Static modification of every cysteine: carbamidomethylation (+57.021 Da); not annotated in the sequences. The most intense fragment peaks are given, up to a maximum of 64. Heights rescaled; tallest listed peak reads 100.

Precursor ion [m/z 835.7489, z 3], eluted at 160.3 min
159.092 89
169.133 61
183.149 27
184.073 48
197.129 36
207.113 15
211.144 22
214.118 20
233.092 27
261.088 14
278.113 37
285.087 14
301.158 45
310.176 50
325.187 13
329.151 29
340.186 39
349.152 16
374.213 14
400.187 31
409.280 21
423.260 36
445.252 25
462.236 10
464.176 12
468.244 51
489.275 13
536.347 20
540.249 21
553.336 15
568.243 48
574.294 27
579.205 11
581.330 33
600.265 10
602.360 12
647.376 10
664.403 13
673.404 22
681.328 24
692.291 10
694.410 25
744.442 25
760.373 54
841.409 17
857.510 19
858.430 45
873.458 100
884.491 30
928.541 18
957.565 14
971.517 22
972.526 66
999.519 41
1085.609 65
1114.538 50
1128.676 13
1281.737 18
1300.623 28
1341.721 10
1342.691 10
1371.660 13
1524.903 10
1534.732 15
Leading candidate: YNPLEQLIYAWDDGYQILYK [very high]
Molecular formula: C120H169N25O34
Theoretical neutral mass: 2504.2264 Da
Error: -0.6 ppm
Bond coverage: 12 of 19
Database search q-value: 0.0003
Protein's organism: Salmo salar
Neutral mass: 2504.225 Da
Ions assigned: immonium W 159.092; b2-NH3 261.088; b2 278.113; y2 310.176; internal NPL 325.187; internal PLE 340.186; internal GYQ 349.152; y3 423.260; internal GYQI 462.236; internal DGYQ 464.176; internal PLEQ 468.244; y4 536.347; internal PLEQL 581.330; b5-NH3 600.265; y5-NH3 647.376; y5 664.403; internal PLEQLI 694.410; b7-NH3 841.409; b7 858.430; y7 884.491; b8 971.517; y8 999.519; y9 1114.538; y10 1300.623; y11 1371.660; y12 1534.732

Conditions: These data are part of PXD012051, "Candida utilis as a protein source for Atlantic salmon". The sample comes from Salmo salar. Proteolytic enzyme: trypsin. Acquisition was done on Q Exactive.